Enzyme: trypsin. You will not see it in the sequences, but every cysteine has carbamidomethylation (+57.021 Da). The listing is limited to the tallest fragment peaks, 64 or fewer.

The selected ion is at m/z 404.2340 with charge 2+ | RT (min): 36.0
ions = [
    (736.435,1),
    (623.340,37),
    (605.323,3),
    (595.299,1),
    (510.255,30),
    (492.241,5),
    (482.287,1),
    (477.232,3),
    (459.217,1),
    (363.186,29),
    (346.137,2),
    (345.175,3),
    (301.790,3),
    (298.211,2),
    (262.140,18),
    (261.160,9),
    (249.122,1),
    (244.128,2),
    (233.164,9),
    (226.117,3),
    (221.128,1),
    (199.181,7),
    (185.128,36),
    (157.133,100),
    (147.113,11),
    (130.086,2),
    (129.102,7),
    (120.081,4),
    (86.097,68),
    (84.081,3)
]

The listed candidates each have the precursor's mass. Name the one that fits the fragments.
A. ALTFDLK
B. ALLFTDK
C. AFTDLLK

B, i.e. ALLFTDK. Matched b and y ions per candidate: 4 for A, 7 for B and 2 for C.

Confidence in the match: 0.99
Matched peaks: 84.081 is immonium K-NH3 | 86.097 is immonium L/I | 120.081 is immonium F | 129.102 is y1-H2O | 130.086 is y1-NH3 | 147.113 is y1 | 157.133 is a2 | 185.128 is b2 | 221.128 is int. FT-CO | 233.164 is int. LF-CO | 244.128 is y2-H2O | 249.122 is int. FT | 261.160 is int. LF | 262.140 is y2 | 298.211 is b3 | 345.175 is y3-H2O | 363.186 is y3 | 477.232 is int. LFTD | 492.241 is y4-H2O | 510.255 is y4 | 605.323 is y5-H2O | 623.340 is y5